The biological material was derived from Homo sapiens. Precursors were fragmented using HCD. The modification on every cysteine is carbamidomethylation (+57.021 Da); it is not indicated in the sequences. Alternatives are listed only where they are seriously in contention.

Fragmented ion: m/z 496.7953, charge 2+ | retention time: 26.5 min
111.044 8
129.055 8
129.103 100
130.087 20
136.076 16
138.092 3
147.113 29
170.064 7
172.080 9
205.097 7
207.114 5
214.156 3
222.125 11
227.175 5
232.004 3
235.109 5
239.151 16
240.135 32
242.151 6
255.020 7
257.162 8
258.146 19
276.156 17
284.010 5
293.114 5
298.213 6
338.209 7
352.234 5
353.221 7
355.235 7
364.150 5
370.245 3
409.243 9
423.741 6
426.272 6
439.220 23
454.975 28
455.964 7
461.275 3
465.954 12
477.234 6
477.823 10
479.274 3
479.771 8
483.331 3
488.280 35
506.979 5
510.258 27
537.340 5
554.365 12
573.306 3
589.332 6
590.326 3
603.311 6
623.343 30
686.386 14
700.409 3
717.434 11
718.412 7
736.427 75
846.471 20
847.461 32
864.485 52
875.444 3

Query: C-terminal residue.
K (lysine).

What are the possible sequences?
1. KQLLAYEK - 99%

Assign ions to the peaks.
ion	m/z
y1-H2O	129.103
y6	736.427
y7	864.485
p-NH3^2	488.280
y7-NH3	847.461
b2-NH3	240.135
y5	623.343
y1	147.113
y4	510.258
y3	439.220
y1-NH3	130.087
b7	846.471
y2-H2O	258.146
y2	276.156
b2-H2O	239.151
imm Y	136.076
b5	554.365
b6	717.434
b2	257.162
b3-NH3	353.221
y6-H2O	718.412
internal QLL	355.235
internal QL	242.151
internal LAYE	477.234
b7^2	423.741
internal QLLA	426.272
internal LLA	298.213
internal YE	293.114
b3-H2O	352.234
internal AYE	364.150
b5-NH3	537.340
internal LL	227.175
internal AY-CO	207.114
internal AY	235.109
b3	370.245
internal QL-CO	214.156
internal LLAY	461.275
b4	483.331
b6-NH3	700.409

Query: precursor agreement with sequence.
Using the theoretical m/z of 496.7924, one obtains an error of +5.9 ppm.